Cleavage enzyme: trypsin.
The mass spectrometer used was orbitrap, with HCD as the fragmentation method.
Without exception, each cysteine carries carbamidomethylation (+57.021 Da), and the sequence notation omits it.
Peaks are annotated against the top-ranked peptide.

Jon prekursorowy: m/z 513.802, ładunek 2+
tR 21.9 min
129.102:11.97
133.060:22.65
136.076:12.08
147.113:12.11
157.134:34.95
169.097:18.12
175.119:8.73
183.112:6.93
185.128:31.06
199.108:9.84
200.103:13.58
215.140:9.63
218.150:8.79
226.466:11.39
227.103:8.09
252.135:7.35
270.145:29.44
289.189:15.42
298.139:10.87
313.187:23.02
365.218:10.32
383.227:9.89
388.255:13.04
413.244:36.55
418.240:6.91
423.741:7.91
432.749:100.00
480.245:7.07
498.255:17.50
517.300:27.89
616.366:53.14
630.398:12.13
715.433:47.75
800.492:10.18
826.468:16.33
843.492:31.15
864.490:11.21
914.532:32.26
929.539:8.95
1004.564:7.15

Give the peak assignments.
270.15	a3
630.40	y6
298.14	b3
800.49	y8
199.11	a2
929.54	y9
175.12	y1
227.10	b2
418.24	y4

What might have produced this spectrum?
{"PEAVIVATAR": "high"}

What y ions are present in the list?
y1, y4, y6, y8 and y9.